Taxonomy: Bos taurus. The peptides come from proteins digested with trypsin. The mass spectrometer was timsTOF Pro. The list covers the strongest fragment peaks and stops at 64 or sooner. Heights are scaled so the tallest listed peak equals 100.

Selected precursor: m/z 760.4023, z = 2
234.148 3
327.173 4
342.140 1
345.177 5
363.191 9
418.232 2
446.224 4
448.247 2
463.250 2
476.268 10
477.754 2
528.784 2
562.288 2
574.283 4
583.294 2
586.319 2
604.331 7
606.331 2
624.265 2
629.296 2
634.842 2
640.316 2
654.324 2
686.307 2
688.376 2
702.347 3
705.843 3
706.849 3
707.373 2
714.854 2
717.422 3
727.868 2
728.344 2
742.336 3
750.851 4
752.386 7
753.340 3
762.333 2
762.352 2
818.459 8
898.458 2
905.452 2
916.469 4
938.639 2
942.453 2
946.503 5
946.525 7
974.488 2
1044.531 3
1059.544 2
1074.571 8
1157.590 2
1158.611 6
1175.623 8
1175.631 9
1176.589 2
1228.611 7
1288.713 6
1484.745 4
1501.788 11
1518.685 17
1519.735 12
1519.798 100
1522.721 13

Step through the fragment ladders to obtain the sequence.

Precursor m/z 760.4023 at 2+ works out to 1518.790 Da neutral mass.

We read the y series from the C-terminus, starting from water plus a proton (19.018):
y2 234.148: +215.130 = perhaps K + S (order unknown)
y3 363.191: +129.043 = E
y4 476.268: +113.077 = L/I
y5 604.331: +128.063 = Q
y6 717.422: +113.091 = L/I
y7 818.459: +101.037 = T
y8 946.525: +128.066 = Q
y9 1074.571: +128.046 = Q
y10 1175.623: +101.052 = T
y11 1288.713: +113.090 = L/I
Taking the last y ion from MH+ leaves 231.08 = perhaps C + K, or C + Q (order unknown)

b ladder, starting at 1.007 for a proton, read from the N-terminus:
b(n) 345.177: +344.170 = residues not identified by this step
b(n) 446.224: +101.047 = T
b(n) 574.283: +128.059 = Q
b(n) 702.347: +128.064 = Q
b(n) 916.469: +214.122 = perhaps L/I + T (order unknown)
b(n) 1044.531: +128.062 = Q

From these steps alone: (231.08 Da)LTQQTLQLE(215.130 Da). Each L may be isoleucine.

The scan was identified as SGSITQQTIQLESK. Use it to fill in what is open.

SGS weighs 231.086, for the gap of 231.08.
SK weighs 215.127, for the gap of 215.130.
The peptide's calculated mass is 1518.789 Da.

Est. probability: 99%
Matched peaks: 234.148: y2, 363.191: y3, 476.268: y4, 604.331: y5, 717.422: y6, 818.459: y7, 946.525: y8, 1074.571: y9, 1175.623: y10, 1288.713: y11, 688.376: y12 2+, 345.177: b4, 446.224: b5, 574.283: b6, 702.347: b7, 916.469: b9, 1044.531: b10, 586.319: y5-H2O, 528.784: y9-H2O 2+, 1158.611: y10-NH3, 327.173: b4-H2O, 898.458: b9-H2O, 418.232: a5, 1519.798: precursor